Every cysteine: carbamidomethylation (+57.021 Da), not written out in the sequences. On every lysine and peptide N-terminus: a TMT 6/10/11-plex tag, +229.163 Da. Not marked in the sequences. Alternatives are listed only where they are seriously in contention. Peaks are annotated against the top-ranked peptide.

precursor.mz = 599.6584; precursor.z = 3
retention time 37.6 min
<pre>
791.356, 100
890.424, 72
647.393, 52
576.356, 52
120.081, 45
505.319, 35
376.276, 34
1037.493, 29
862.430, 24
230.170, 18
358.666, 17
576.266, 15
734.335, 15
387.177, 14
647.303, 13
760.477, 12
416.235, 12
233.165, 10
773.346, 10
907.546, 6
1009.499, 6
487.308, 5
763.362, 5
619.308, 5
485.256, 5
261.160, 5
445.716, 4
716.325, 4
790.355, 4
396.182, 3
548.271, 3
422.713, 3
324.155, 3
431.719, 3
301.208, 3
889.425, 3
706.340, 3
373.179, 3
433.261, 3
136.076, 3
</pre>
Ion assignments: 376.276 (y1 +K); 505.319 (y2 +E); 576.356 (y3 +A); 647.393 (y4 +A); 760.477 (y5 +L); 907.546 (y6 +F); 301.208 (b1 +A); 416.235 (b2 +D); 576.266 (b3 +C); 647.303 (b4 +A); 734.335 (b5 +S); 791.356 (b6 +G); 890.424 (b7 +V); 1037.493 (b8 +F); 487.308 (y2-18); 716.325 (b5-18); 773.346 (b6-18); 548.271 (a3); 619.308 (a4); 706.340 (a5); 763.362 (a6); 862.430 (a7); 1009.499 (a8); 233.165 (int FL-28); 261.160 (int FL); 120.081 (imm. F); 230.170 (whole tag)
Likeliest peptide: ADCASGVFLAAEK, probability 0.99
Modified residues: only the fixed ones
Formula: C73[13C]8H131N17[15N]2O24S
Precursor error: -0.6 ppm
From protein: AP-1 complex subunit gamma (Ap1g1, A0A8I5Y697)
Precursor neutral mass: 1795.953 Da
Residues whose order the peaks leave open: none

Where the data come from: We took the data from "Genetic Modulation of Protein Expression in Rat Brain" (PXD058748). organism=Rattus norvegicus. Recorded for this sample: material: whole brain. Digested with trypsin. The fragmentation method was HCD, and the measurements were made on Orbitrap Fusion.